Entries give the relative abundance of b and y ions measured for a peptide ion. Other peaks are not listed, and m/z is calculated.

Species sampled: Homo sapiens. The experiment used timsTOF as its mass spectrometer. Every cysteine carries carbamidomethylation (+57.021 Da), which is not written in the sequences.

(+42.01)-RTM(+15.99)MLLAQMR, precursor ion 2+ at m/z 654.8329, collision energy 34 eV
505.255=902 "y4"
578.242=639 "b4"
618.339=1000 "y5"
691.327=451 "b5"
731.423=688 "y6"
804.411=713 "b6"
1009.499=787 "y8"

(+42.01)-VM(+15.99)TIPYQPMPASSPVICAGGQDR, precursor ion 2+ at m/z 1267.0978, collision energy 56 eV
763.315=1000 "y7"
1072.520=787 "y10"
1216.574=755 "b10"
1246.584=532 "y12"
1642.768=234 "y16"

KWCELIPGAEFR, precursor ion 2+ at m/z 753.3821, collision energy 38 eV
315.182=174 "b2"
322.187=164 "y2"
451.230=207 "y3"
475.212=194 "b3"
522.267=191 "y4"
579.289=263 "y5"
604.255=204 "b4"
676.341=1000 "y6"
717.339=306 "b5"
789.425=283 "y7"
830.423=145 "b6"
902.509=158 "y8"
1031.552=79 "y9"
1055.534=145 "b9"
1191.583=306 "y10"
1377.662=89 "y11"

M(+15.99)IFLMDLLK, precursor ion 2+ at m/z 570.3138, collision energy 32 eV
373.281=444 "y3"
408.195=1000 "b3"
619.348=895 "y5"
652.320=573 "b5"
732.432=387 "y6"
767.347=500 "b6"
879.501=589 "y7"
880.431=500 "b7"